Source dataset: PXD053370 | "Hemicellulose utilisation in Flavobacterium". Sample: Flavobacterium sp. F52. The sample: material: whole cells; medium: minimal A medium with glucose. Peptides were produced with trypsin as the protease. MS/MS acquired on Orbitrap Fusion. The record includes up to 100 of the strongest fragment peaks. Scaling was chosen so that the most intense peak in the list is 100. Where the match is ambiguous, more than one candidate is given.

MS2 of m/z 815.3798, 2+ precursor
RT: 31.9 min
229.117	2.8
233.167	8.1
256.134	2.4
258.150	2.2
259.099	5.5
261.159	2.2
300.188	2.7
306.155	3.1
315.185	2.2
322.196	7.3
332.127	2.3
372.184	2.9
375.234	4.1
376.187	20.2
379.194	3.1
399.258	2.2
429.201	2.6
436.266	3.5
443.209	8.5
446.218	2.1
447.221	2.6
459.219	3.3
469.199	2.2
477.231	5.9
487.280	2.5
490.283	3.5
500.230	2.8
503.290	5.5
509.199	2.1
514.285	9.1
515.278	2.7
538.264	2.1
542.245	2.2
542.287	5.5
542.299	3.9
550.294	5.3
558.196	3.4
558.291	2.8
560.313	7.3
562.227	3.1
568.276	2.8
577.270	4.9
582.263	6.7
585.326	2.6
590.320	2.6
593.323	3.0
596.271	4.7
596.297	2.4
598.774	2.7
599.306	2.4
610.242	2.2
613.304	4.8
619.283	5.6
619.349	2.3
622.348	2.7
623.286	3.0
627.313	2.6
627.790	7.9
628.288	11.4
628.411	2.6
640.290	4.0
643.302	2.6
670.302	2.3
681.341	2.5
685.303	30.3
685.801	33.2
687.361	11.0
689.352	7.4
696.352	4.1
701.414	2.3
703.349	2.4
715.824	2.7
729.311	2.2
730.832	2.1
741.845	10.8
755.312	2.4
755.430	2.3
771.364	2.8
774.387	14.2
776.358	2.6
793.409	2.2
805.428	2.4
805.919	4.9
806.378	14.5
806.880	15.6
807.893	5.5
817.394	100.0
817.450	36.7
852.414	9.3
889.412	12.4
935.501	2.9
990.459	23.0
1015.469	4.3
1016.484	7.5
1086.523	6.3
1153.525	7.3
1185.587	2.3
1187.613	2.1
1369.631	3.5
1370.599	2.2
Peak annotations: 550.294 (y4), 687.361 (y5 +H), 774.387 (y6 +S), 889.412 (y7 +D), 990.459 (y8 +T), 1153.525 (y9 +Y), 577.270 (y9²⁺), 627.790 (y10²⁺ +T), 685.303 (y11²⁺ +D), 741.845 (y12²⁺ +I), 261.159 (b2 +FI), 376.187 (b3 +D), 477.231 (b4 +T), 640.290 (b5 +Y), 619.283 (y10-NH3²⁺), 459.219 (b4-H2O), 233.167 (a2), 806.378 (precursor-H2O²⁺), 628.288 (y10²⁺ isotope), 685.801 (y11²⁺ isotope), 806.880 (precursor-H2O²⁺ isotope)
Leading candidate: FIDTYTDSHDIFR
ID confidence: very strong, 99%
Could also be: none
Modified residues: none
Elemental formula: C74H104N18O24
Matched intensity: 38%
Neutral mass: 1628.745 Da